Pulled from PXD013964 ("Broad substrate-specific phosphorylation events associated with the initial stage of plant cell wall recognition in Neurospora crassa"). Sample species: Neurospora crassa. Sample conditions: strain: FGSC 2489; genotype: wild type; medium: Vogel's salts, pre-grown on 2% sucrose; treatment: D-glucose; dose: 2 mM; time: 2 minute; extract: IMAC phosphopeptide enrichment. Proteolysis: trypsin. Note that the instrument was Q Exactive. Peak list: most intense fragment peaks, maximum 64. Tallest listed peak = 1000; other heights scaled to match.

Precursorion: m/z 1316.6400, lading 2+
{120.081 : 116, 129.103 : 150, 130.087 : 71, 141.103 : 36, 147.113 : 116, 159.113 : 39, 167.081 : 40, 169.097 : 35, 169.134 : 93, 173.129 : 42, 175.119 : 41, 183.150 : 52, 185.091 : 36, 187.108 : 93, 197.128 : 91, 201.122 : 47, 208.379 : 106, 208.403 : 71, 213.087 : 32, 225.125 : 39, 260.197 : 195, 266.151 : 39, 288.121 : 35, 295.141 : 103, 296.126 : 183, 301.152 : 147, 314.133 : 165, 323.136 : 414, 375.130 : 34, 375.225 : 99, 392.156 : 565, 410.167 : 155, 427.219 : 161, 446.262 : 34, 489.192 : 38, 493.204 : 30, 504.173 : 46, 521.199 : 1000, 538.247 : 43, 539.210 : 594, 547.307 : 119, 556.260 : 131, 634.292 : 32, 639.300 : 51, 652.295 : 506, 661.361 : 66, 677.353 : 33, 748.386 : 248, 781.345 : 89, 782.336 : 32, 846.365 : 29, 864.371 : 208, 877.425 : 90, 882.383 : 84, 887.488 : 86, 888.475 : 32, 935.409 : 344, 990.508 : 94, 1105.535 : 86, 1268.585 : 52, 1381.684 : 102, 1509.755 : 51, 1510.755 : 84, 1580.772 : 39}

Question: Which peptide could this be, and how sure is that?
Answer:
1. (-17.03)-QNPSELETAVAGALYDLESNTADLK: near certain, 99%

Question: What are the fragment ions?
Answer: 521.199 -> b5-H2O, 539.210 -> b5, 392.156 -> b4-H2O, 652.295 -> b6, 323.136 -> b3, 935.409 -> b9-H2O, 748.386 -> y7, 864.371 -> b8-H2O, 260.197 -> y2, 296.126 -> int(PSE-H2O), 314.133 -> int(PSE), 427.219 -> int(PSEL), 410.167 -> b4, 129.103 -> y1-H2O, 556.260 -> int(PSELE), 547.307 -> y5, 147.113 -> y1, 295.141 -> a3, 1381.684 -> y12, 375.225 -> y3, 990.508 -> y9, 877.425 -> y8, 781.345 -> b7, 1105.535 -> y10, 882.383 -> b8, 1510.755 -> y14 13C, 130.087 -> y1-NH3, 661.361 -> y6, 1268.585 -> y11, 1509.755 -> y14, 167.081 -> int(PS-H2O), 1580.772 -> y15, 185.091 -> int(PS), 288.121 -> int(TAD), 446.262 -> y4, 634.292 -> b6-H2O

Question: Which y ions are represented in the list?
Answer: y1, y2, y3, y4, y5, y6, y7, y8, y9, y10, y11, y12, y14 and y15.

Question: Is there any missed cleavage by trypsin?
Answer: Zero missed sites.

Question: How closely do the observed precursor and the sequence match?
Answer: Theoretical m/z = 1316.6349, thus error = +3.9 ppm.

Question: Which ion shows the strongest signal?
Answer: The peak at m/z 521.199 comes from b5-H2O, that is, the first 5 residues (QNPSE), charge 1+ after loss of water.